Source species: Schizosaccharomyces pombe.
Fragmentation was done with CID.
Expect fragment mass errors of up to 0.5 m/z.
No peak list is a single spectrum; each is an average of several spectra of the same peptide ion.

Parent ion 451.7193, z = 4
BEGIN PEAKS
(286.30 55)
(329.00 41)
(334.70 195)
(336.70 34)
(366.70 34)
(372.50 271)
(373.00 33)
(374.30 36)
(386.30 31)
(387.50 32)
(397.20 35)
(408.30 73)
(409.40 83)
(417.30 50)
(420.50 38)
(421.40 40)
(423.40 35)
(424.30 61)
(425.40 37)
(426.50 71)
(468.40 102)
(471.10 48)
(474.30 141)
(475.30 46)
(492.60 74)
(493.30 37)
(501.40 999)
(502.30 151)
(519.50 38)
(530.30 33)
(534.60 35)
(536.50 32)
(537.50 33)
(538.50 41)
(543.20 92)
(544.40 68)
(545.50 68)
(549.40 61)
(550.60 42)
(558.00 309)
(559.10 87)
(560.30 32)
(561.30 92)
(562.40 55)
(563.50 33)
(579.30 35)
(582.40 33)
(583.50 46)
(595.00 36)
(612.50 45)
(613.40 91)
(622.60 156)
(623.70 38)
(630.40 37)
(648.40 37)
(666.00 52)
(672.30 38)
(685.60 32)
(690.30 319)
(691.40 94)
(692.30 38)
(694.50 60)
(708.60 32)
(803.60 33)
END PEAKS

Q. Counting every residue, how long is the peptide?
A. 14 residues long.

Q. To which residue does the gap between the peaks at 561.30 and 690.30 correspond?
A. Peak-to-peak difference 129.00; matches glutamate (E), residue mass 129.04.

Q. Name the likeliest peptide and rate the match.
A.
1. REMGSELHREQFER 0.99

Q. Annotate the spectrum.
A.
501.40  y7²⁺
690.30  b6
558.00  y8²⁺
372.50  y8³⁺
334.70  y7³⁺
622.60  y9²⁺
474.30  b4
691.40  b6 iso1
543.20  b5-H2O
561.30  b5
613.40  b10²⁺ or y9-H2O²⁺
409.40  b10³⁺ or y9-H2O³⁺
417.30  b3
475.30  b4 iso1
579.30  y4

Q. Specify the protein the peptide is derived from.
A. 4-amino-5-hydroxymethyl-2-methylpyrimidine phosphate synthase (nmt1, P36597), residues 246 to 259.

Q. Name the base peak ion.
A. The m/z 501.40 peak is y7²⁺, meaning the last 7 residues (HREQFER), charge 2+.

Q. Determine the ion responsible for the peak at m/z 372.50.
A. Peak m/z 372.50 -> y8³⁺: the last 8 residues (LHREQFER), charge 3+.

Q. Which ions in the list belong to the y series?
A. y4, y7, y8 and y9.